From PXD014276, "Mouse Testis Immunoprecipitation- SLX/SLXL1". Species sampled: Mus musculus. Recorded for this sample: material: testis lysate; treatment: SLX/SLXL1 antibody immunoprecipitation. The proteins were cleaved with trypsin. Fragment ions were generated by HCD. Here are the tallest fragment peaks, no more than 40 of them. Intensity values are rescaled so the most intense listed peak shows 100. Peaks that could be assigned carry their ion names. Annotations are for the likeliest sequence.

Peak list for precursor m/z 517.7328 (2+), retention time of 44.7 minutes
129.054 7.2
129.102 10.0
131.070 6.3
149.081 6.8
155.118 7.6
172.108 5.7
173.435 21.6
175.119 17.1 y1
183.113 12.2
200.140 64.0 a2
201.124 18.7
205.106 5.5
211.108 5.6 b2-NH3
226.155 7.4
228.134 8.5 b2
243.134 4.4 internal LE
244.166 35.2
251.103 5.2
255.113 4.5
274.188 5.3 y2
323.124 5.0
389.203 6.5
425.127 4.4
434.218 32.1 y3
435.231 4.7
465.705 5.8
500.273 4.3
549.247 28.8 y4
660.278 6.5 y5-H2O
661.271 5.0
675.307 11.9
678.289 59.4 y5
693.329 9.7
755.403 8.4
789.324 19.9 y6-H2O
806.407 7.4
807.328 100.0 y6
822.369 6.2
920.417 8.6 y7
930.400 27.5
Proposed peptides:
* NLEEDC(+57.02)VR (99%)
Formula: C40H67N13O17S
Theoretical neutral mass: 1033.4499 Da
Explained intensity: 58%
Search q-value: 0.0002
Protein match: Testis-expressed protein 9 (Tex9, Q9D845)
Location: 227-234